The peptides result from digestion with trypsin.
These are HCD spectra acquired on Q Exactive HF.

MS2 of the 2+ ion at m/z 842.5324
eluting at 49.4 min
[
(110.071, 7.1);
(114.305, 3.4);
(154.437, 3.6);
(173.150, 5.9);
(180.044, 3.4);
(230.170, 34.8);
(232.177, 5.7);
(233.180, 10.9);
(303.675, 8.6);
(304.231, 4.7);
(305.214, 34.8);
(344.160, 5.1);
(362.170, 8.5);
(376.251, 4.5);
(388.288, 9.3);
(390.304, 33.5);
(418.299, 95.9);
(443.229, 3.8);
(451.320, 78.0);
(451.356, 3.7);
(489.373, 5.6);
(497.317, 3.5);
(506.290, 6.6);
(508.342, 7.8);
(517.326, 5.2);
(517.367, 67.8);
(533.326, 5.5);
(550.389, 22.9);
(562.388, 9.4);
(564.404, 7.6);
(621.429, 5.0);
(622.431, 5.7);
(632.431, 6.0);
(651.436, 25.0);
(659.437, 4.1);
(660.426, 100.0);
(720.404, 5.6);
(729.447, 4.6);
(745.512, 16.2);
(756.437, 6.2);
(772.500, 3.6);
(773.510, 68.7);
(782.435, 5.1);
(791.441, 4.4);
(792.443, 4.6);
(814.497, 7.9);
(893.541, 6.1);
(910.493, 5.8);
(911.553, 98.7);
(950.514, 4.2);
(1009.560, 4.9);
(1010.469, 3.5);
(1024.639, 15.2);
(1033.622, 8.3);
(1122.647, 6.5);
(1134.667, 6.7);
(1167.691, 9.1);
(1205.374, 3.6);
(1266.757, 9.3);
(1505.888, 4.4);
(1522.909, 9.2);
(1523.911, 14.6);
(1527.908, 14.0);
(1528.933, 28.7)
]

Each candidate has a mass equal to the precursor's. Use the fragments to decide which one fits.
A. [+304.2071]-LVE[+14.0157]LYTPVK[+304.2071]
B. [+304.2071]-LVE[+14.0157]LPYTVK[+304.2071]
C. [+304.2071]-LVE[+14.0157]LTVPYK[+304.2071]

B. Matched b and y fragment ions: 11 for A, 14 for B and 9 for C.

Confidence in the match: high, 90%
Peak assignments:
660.426 b3
911.553 y5
418.299 b1
451.320 y1
773.510 b4
517.367 b2
305.214 intact tag
390.304 a1
651.436 y3
550.389 y2
745.512 a4
1024.639 y6
1266.757 y8
1167.691 y7
362.170 PYT internal
1033.622 b6
814.497 y4
1134.667 b7
893.541 y5-H2O
632.431 a3
489.373 a2
344.160 PYT-H2O internal